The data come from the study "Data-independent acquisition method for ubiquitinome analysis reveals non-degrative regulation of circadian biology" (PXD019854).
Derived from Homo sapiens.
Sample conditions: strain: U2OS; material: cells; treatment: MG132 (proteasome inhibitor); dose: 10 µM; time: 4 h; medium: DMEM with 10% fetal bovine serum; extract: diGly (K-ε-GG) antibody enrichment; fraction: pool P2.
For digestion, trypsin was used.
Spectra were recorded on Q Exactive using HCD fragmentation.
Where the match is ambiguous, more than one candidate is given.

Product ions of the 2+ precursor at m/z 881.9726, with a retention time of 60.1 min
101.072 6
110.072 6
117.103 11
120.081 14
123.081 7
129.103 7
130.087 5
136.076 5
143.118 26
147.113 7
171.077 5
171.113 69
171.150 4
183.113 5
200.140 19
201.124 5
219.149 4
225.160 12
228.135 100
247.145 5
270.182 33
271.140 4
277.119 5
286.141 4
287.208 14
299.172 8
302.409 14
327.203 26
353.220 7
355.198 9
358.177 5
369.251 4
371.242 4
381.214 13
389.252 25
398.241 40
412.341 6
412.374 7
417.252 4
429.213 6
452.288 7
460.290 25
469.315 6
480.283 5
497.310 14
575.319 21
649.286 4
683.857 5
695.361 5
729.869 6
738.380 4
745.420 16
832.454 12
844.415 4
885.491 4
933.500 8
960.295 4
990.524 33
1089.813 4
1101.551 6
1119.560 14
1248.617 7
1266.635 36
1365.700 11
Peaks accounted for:
* 147.113 = y1
* 389.252 = y2
* 460.290 = y3
* 575.319 = y4
* 745.420 = y6
* 832.454 = y7
* 933.500 = y8
* 990.524 = y9
* 1119.560 = y10
* 1266.635 = y11
* 1365.700 = y12
* 171.113 = b2
* 270.182 = b3
* 398.241 = b4
* 497.310 = b5
* 129.103 = y1-H2O
* 130.087 = y1-NH3
* 371.242 = y2-H2O
* 1101.551 = y10-H2O
* 1248.617 = y11-H2O
* 738.380 = y13-H2O++
* 381.214 = b4-NH3
* 480.283 = b5-NH3
* 143.118 = a2
* 469.315 = a5
* 200.140 = internal VQ-CO
* 219.149 = internal VF-CO
* 228.135 = internal VQ
* 247.145 = internal VF
* 277.119 = internal FE
* 286.141 = internal GID
* 327.203 = internal VVQ
* 429.213 = internal DAK(gg)
* 101.072 = imm. Q
* 120.081 = imm. F
Candidates:
1) AVVQVFEGTSGIDAK(gg)K (prob. 0.99)
Mods: a diglycine remnant of ubiquitin on K15; Molecular formula: C77H127N21O26; Calculated mass: 1761.9261 Da; Intensity explained: 78%; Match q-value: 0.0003; Neutral mass: 1761.931 Da; Residues the ladder does not order: A1-V2, G11-I12